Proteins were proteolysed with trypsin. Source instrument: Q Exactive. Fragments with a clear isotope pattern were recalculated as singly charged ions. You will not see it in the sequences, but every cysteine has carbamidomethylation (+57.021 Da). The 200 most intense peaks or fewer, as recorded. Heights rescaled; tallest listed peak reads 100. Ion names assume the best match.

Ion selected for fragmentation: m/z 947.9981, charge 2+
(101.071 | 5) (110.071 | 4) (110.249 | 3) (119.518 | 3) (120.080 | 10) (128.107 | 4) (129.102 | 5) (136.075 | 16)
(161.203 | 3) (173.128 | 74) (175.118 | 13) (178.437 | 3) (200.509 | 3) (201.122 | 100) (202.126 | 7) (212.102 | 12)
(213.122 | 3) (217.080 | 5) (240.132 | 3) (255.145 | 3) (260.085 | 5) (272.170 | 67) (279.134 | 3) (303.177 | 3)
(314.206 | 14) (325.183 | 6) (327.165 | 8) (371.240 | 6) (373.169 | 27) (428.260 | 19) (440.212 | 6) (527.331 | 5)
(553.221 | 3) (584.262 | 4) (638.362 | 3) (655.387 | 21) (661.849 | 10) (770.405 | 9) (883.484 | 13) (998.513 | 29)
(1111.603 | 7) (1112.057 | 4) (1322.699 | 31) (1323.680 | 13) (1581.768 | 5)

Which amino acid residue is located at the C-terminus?
R, that is, arginine.

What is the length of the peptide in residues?
The peptide is 18 residues long.

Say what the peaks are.
175.118 (y1 +R); 272.170 (y2 +P); 371.240 (y3 +V); 428.260 (y4 +G); 527.331 (y5 +V); 655.387 (y6 +Q); 770.405 (y7 +D); 883.484 (y8 +L); 998.513 (y9 +D); 1111.603 (y10 +L); 1322.699 (y12 +PN); 661.849 (y12 2+); 1581.768 (y15 +SGD); 201.122 (b2 +TV); 314.206 (b3 +I); 255.145 (y2-NH3); 638.362 (y6-NH3); 173.128 (a2); 212.102 (PN internal); 260.085 (SGD internal); 325.183 (PNL internal); 373.169 (ISGD internal); 440.212 (DPNL internal); 101.071 (immonium Q); 202.126 (b2 isotope)

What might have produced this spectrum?
TVISGDPNLDLDQVGVPR - 99%